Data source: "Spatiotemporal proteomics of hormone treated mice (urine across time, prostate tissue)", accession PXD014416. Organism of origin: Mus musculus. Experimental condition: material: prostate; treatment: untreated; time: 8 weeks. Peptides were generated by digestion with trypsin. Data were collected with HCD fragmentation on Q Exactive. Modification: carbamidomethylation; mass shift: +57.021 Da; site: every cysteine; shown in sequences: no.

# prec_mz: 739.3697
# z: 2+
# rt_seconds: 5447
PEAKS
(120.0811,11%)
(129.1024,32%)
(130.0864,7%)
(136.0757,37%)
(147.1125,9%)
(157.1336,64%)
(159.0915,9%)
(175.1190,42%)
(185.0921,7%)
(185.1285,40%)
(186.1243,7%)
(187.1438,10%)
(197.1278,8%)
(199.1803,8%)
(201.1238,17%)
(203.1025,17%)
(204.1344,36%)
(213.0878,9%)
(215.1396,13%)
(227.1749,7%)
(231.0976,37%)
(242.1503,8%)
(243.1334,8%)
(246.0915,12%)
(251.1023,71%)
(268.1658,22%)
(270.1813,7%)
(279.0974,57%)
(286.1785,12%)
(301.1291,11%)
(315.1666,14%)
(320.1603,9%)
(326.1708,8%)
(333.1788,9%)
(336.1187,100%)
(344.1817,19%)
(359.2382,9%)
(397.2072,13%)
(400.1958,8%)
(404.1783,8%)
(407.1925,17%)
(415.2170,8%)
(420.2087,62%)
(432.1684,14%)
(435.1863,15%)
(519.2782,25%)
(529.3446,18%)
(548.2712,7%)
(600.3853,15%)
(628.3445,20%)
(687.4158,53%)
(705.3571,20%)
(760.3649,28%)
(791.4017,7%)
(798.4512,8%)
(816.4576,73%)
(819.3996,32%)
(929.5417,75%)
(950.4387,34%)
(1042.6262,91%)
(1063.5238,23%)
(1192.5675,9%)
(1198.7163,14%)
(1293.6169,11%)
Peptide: ALTELMNWVSEGK
Probability: 0.99
Modified residues: none
Elemental formula: C65H104N16O21S
Error: -2.3 ppm
Intensity explained: 36%
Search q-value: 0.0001
Source protein: Prostaglandin reductase 1 (Ptgr1, Q91YR9)
Location: 283-295
Species: Mus musculus
Neutral mass: 1476.725 Da
Stretches of unproven order: A1-L2
Ions assigned: y1 = 147.1125, y2 = 204.1344, y3 = 333.1788, y4 = 420.2087, y5 = 519.2782, y6 = 705.3571, y7 = 819.3996, y8 = 950.4387, y9 = 1063.5238, y10 = 1192.5675, y11 = 1293.6169, b2 = 185.1285, b3 = 286.1785, b4 = 415.2170, y1-H2O = 129.1024, y1-NH3 = 130.0864, y2-H2O = 186.1243, y3-H2O = 315.1666, b3-H2O = 268.1658, b4-H2O = 397.2072, a2 = 157.1336, internal LTE-H2O = 326.1708, internal LTE = 344.1817, internal NWV = 400.1958, internal MNW = 432.1684, imm W = 159.0915